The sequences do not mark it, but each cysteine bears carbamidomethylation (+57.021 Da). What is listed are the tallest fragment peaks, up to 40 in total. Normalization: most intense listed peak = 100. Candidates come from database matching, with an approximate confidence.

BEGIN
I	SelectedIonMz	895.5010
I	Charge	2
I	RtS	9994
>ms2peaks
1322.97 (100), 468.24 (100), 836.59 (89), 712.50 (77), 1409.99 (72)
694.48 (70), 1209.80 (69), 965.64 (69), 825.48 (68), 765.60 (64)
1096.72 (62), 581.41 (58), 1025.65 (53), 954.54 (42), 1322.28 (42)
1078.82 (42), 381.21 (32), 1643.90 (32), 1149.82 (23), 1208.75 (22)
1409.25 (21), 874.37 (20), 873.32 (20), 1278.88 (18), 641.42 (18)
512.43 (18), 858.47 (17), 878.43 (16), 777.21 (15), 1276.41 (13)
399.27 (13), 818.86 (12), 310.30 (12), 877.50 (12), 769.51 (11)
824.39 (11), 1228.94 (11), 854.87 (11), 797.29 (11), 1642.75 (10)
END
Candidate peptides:
* [Carbamyl]-EIIIEAIEAALISAYK, highly likely
Theoretical neutral mass: 1788.9873 Da | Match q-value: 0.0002 | Source protein: Transcription termination/antitermination protein NusA (nusA, P32727) | Organism: Bacillus subtilis
Explained peaks:
1322.97 → b12
468.24 → y4
836.59 → y8
712.50 → b6
1409.99 → b13
694.48 → y6
1209.80 → b11
965.64 → y9
825.48 → b7
765.60 → y7
1096.72 → b10
581.41 → y5
1025.65 → b9
954.54 → b8
1078.82 → y10
381.21 → y3
1643.90 → b15
1149.82 → y11
1278.88 → y12
641.42 → b5
512.43 → b4
399.27 → b3
310.30 → y2

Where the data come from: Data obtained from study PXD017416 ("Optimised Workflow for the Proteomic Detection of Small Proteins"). Taxon: Bacillus subtilis subsp. subtilis str. 168. Protease: trypsin. Fragmentation | CID. Fragment tolerance: 0.5 m/z.